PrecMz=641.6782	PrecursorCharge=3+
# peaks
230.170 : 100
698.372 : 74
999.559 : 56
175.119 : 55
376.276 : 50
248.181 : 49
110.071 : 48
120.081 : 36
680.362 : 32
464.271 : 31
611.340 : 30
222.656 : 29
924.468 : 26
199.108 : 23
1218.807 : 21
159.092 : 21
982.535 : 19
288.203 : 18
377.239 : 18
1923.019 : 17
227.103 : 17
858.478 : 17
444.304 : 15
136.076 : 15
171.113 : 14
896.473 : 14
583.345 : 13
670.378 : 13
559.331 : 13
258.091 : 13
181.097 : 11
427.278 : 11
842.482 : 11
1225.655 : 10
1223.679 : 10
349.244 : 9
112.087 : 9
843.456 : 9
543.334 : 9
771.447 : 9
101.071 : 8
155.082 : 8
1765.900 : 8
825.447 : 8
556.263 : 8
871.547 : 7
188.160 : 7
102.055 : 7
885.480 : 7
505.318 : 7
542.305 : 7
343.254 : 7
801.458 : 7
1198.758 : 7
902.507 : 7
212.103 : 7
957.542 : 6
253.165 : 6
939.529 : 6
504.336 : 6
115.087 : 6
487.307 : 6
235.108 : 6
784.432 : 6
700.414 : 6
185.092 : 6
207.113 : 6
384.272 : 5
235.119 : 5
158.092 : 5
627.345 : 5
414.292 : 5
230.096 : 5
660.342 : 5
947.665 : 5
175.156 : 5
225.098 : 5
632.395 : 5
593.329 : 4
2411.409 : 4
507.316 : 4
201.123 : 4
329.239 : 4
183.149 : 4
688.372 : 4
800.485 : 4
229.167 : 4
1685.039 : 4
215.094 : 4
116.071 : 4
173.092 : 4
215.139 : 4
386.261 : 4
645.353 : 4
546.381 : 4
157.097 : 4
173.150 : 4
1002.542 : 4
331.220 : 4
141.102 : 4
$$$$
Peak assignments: 102.06 immonium E | 112.09 immonium R-17 | 120.08 immonium F | 157.10 int SP-28 | 158.09 y(1)-17 | 171.11 int PT-28 | 175.12 y(1) | 181.10 int PT-18 | 185.09 int SP | 199.11 int PT | 207.11 int SF-28 | 215.14 int TL | 222.66 y(3)^2+ | 227.10 int PE | 230.17 intact tag | 235.11 int SF | 331.22 y(2) | 349.24 a(1) | 377.24 b(1) | 427.28 y(3)-17 | 444.30 y(3) | 464.27 b(2) | 542.31 y(4)-17 | 556.26 int PTLED | 559.33 y(4) | 583.35 a(3) | 593.33 b(3)-18 | 611.34 b(3) | 670.38 a(4) | 680.36 b(4)-18 | 688.37 y(5) | 698.37 b(4) | 784.43 y(6)-17 | 801.46 y(6) | 885.48 y(7)-17 | 896.47 a(6) | 902.51 y(7) | 924.47 b(6) | 982.54 y(8)-17 | 999.56 y(8) | 1225.66 y(10) | 1923.02 parent
Suggested sequence: [TMT6plex]-FSFSPEPTLEDIRR
Estimated confidence: 99%
PTMs: a TMT 6/10/11-plex tag on the N-terminus | Formula: C84[13C]4H136N21[15N]O26 | Matched intensity: 60% | Bonds covered: 12 of 13 | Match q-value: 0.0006 | Source protein: dCTP pyrophosphatase 1 (DCTPP1, Q9H773) | Taxon: Homo sapiens | Observed mass: 1922.013 Da | Order not shown by the fragments: P5-E6

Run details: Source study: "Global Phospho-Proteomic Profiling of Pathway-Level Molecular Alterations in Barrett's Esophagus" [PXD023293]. The sample comes from Homo sapiens. Proteolysis: trypsin. Mass spectrometer: Q Exactive HF-X. Fragments with a clear isotope pattern were recalculated as singly charged ions.